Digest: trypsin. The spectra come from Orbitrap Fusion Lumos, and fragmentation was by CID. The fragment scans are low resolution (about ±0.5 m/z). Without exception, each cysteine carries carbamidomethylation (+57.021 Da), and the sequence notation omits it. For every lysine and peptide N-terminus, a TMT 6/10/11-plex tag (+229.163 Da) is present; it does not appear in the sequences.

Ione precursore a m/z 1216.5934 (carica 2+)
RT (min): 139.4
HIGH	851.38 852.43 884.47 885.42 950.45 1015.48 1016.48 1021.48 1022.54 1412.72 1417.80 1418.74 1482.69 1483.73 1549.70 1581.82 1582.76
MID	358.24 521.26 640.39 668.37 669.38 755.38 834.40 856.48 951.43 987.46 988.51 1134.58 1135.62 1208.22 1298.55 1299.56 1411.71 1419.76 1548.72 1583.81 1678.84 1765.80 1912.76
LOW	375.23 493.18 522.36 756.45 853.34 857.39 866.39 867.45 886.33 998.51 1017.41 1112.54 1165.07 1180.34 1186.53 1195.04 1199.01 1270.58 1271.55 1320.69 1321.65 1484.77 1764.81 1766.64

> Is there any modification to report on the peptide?
The answer is no.

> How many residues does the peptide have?
Residue count: 18.

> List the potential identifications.
QYFSEMPWLAVPYTDEAR [99%]

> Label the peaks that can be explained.
358.24 b1, 375.23 y3, 493.18 a2, 521.26 b2, 522.36 b2 M+1, 640.39 a3, 668.37 b3, 669.38 b3 M+1, 755.38 b4, 756.45 b4 M+1, 834.40 y7-NH3, 851.38 y7, 852.43 y7 M+1, 856.48 a5, 866.39 b5-H2O, 884.47 b5, 885.42 b5 M+1, 950.45 y8, 951.43 y8 M+1, 987.46 a6, 998.51 b6-NH3, 1015.48 b6, 1016.48 b6 M+1, 1021.48 y9, 1112.54 b7, 1134.58 y10, 1135.62 y10 M+1, 1270.58 a8, 1298.55 b8, 1299.56 b8 M+1, 1320.69 y11, 1411.71 b9, 1417.80 y12, 1482.69 b10, 1548.72 y13, 1581.82 b11, 1678.84 b12, 1764.81 y15